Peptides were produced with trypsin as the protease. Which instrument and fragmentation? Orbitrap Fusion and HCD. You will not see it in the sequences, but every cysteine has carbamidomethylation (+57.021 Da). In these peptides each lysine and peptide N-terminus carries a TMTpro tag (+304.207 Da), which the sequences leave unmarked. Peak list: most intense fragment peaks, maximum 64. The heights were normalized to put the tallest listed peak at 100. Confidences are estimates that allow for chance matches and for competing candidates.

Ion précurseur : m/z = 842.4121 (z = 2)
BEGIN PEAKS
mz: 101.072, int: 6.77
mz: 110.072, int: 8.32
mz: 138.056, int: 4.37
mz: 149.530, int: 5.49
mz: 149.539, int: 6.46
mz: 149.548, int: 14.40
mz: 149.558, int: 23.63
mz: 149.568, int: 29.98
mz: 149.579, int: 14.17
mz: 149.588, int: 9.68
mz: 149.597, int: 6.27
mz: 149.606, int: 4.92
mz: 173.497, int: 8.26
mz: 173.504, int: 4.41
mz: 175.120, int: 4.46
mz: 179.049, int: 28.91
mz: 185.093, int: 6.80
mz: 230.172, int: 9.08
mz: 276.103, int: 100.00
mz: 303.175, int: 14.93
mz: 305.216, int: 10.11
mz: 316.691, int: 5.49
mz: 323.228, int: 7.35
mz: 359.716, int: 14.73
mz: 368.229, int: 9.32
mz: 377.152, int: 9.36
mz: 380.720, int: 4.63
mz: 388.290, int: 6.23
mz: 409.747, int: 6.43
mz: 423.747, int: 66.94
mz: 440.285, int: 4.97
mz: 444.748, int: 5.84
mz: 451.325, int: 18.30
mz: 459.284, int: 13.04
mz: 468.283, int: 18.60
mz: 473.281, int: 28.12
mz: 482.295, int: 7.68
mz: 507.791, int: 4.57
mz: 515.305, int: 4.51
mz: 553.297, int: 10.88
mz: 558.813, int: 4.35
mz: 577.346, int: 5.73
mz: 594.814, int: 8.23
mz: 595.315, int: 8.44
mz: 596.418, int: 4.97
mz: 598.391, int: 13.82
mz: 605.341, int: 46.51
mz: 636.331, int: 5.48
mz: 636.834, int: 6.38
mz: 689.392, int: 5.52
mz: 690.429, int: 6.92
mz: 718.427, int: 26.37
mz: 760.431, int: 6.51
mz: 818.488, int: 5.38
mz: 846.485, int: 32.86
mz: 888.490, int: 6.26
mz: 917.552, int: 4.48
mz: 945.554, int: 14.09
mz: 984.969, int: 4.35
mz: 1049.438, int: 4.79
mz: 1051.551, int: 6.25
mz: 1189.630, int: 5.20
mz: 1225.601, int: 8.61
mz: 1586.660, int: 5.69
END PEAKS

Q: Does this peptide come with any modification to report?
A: No, none to report.

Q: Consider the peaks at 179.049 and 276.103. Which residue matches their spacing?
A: The step is 97.054; proline (P) has residue mass 97.053 and matches it.

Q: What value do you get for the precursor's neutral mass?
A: 1682.810 Da, which is the difference m/z − 1.00728 multiplied by 2.

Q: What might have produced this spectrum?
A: YHIQVCTTTPC
Probability correct: 99%
Other contenders: none

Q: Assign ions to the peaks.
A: 101.072 = imm(Q), 110.072 = imm(H), 179.049 = y1, 276.103 = y2, 305.216 = whole tag, 377.152 = y3, 440.285 = a1, 468.283 = b1, 473.281 = b5^2, 553.297 = b6^2, 577.346 = a2, 594.814 = b7-H2O^2, 595.315 = b7-H2O^2 M+1, 605.341 = b2, 690.429 = a3, 718.427 = b3, 818.488 = a4, 846.485 = b4, 945.554 = b5

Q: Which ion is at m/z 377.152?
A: Ion y3 is the peak at m/z 377.152: the last 3 residues (TPC), charge 1+.

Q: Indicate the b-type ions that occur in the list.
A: b1, b2, b3, b4, b5 and b6.

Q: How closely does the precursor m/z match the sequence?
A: By calculation the m/z is 842.4113, which means an error of +0.9 ppm.